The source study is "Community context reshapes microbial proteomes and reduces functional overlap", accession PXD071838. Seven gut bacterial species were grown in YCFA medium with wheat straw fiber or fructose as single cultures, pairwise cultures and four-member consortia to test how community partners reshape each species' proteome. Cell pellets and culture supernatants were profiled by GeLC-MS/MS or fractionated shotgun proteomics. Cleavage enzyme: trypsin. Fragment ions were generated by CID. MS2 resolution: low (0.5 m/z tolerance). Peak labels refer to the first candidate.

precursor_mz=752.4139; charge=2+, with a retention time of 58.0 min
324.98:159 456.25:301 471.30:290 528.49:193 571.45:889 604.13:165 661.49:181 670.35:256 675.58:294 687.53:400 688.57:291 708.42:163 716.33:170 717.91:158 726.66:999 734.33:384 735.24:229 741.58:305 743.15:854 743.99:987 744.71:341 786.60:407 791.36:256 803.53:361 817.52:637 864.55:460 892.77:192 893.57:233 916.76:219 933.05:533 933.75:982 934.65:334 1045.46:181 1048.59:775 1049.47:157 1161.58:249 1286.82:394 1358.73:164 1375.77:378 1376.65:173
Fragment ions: 687.53 [y6] | 786.60 [y7] | 933.75 [y8] | 1048.59 [y9] | 1161.58 [y10] | 1375.77 [y12] | 456.25 [b4] | 571.45 [b5] | 817.52 [b7] | 1045.46 [b9] | 1286.82 [b11] | 1358.73 [y12-NH3] | 670.35 [y6-NH3 or b12-H2O++] | 743.15 [parent-H2O++] | 934.65 [y8 iso1] | 1049.47 [y9 iso1] | 1376.65 [y12 iso1]
Possible sequences: {"KDVIDFVNNIQAK": "99%"}
Mods: none
Calculated monoisotopic mass: 1502.8093 Da
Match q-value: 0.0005
Order taken from the database: D2-V3, I10-Q11, A12-K13